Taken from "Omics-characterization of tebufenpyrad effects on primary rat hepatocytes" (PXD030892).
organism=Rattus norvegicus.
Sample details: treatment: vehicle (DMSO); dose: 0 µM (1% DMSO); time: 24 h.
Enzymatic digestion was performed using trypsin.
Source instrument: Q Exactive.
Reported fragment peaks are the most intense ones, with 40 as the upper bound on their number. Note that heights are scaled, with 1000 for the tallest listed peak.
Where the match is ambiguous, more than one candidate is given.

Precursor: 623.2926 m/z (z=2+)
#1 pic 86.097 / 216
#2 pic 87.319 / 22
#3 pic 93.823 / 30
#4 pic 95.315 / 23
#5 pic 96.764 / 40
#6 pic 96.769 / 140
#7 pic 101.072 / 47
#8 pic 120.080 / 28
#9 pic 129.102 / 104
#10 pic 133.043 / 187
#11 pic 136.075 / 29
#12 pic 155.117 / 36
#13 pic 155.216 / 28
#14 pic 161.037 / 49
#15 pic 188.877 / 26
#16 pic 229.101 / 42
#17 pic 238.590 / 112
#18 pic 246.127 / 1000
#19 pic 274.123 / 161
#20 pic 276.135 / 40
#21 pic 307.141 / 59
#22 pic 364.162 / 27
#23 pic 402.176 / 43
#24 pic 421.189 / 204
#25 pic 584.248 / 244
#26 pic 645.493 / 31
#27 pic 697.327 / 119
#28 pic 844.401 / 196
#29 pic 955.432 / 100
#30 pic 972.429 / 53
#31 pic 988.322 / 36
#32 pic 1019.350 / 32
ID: C(+57.02)IQFIYGGC(+57.02)K (firm, 99%)
PTMs: carbamidomethylation on C1 and carbamidomethylation on C9
Theoretical neutral mass: 1244.5682 Da
Share of listed intensity explained: 80%
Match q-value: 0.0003
Protein match: Protein AMBP (Ambp, Q64240)
Organism: Rattus norvegicus
Neutral mass: 1244.571 Da
Peak annotations:
- L/I immonium, 86.097
- Q immonium, 101.072
- F immonium, 120.080
- y(1)-H2O, 129.102
- a(1), 133.043
- Y immonium, 136.075
- a(2), 246.127
- b(2), 274.123
- int. QF, 276.135
- y(2), 307.141
- y(3), 364.162
- b(3), 402.176
- y(4), 421.189
- y(5), 584.248
- y(6), 697.327
- y(7), 844.401
- y(8)-NH3, 955.432